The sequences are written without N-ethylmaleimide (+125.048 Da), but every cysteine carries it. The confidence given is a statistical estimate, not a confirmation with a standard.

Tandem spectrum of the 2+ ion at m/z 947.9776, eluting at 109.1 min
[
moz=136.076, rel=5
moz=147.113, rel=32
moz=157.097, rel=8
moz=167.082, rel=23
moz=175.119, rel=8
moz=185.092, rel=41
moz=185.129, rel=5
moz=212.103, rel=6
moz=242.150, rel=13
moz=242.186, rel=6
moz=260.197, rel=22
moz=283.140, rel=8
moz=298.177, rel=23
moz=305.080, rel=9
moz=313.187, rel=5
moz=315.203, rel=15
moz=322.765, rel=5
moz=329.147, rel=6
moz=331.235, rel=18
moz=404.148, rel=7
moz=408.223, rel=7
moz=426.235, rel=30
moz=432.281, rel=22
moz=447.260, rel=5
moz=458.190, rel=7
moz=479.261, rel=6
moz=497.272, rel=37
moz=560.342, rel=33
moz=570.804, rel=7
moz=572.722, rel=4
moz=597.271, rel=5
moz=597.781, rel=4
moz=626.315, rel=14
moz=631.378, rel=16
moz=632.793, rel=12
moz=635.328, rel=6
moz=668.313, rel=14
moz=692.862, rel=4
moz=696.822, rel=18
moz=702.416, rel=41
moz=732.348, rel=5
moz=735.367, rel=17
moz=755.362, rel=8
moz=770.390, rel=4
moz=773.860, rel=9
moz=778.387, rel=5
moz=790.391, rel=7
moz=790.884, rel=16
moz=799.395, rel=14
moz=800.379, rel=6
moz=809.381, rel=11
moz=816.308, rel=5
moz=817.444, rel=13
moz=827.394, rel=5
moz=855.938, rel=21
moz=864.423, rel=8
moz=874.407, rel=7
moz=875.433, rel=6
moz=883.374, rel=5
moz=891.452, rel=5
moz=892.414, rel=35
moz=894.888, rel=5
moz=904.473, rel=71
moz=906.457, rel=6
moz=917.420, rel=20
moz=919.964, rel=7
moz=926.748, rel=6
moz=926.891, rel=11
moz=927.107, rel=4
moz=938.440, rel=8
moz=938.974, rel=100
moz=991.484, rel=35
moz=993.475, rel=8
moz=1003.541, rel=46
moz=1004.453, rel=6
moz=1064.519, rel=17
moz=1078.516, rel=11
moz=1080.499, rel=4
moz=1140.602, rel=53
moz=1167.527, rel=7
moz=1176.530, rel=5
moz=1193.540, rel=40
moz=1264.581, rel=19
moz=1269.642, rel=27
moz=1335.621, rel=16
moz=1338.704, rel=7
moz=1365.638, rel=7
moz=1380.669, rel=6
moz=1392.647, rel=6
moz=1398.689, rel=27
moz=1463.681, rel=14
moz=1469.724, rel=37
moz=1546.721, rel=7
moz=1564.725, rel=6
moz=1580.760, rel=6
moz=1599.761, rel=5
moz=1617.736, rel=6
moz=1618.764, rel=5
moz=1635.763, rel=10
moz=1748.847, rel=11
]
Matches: unidentified
Neutral mass: 1893.941 Da

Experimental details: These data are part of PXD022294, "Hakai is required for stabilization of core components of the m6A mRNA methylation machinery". Species sampled: Drosophila melanogaster. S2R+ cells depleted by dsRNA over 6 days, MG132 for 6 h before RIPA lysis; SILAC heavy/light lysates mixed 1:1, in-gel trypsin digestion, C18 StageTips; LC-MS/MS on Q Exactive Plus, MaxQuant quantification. Conditions of this sample: strain: S2R+; material: cells; genotype: control knockdown (lacZ dsRNA). Proteins were proteolysed with trypsin. Data were collected with HCD fragmentation on Q Exactive Plus.